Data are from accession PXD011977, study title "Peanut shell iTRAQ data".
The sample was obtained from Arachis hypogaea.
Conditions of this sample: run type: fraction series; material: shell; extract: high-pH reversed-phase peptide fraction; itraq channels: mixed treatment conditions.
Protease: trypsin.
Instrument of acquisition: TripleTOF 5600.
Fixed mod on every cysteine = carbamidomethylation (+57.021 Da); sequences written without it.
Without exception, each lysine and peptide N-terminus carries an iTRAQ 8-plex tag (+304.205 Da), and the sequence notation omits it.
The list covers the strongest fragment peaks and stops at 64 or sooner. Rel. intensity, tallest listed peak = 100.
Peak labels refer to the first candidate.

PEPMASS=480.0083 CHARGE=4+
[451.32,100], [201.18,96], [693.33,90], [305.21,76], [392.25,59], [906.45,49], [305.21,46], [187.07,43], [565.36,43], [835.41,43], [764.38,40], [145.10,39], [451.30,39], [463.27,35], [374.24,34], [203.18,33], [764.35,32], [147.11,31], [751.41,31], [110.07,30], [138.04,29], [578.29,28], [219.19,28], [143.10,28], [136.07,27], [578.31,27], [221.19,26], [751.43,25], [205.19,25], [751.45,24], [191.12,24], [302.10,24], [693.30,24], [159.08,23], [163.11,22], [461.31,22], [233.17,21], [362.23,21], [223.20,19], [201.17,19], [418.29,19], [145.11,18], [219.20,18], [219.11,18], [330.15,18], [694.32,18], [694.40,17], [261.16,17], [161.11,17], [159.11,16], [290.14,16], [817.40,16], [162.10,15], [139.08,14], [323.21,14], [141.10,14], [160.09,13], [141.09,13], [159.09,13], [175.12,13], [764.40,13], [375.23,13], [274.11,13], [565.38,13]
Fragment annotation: 451.32 y1 +K, 565.36 y2 +N, 694.40 y3 +E, 751.43 y4 +G, 392.25 b1 +S, 463.27 b2 +A, 578.31 b3 +D, 693.33 b4 +D, 764.38 b5 +A, 835.41 b6 +A, 906.45 b7 +A, 817.40 b6-H2O, 302.10 int. ADD, 305.21 intact tag
First choice: SADDAAAFIGENK
Reliability: very strong, 99%
Alternative assignments: -
Mods: only the fixed ones; Theoretical neutral mass: 1916.0101 Da; Precursor mass error: -3.1 ppm; Intensity explained: 33%; Bond coverage: 11 of 12; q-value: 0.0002; Protein: Protein disulfide-isomerase (Ahy_A07g033739, A0A445C9Y8); Organism: Arachis hypogaea; Stretches of unproven order: F8-I9